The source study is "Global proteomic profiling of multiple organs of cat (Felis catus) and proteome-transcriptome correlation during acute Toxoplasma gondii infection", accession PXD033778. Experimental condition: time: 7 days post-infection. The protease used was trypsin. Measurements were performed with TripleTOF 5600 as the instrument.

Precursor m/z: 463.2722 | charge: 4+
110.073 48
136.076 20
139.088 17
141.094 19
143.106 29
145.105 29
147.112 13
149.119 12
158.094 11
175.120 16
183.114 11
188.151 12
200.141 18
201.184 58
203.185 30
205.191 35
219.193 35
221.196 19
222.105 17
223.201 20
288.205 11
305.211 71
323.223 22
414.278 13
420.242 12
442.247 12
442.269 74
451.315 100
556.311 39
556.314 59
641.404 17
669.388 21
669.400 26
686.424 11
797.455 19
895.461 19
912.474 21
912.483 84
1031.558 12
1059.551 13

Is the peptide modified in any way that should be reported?
Yes, the peptide has an iTRAQ 8-plex tag on the N-terminus and an iTRAQ 8-plex tag on K10.

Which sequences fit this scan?
#1 [+304.2054]-HNLQDFINIK[+304.2054] - 99%

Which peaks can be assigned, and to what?
110.07 is immonium H, 305.21 is intact tag, 414.28 is a_1+, 442.27 is b_1+, 451.32 is y_1+, 556.31 is b_2+, 641.40 is a_3+, 669.40 is b_3+, 797.46 is b_4+, 895.46 is b_5-NH3+, 912.48 is b_5+, 1031.56 is a_6+, 1059.55 is b_6+

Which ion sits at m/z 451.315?
The peak at m/z 451.315 is assigned to y_1+, which represents the last residue (K), charge 1+.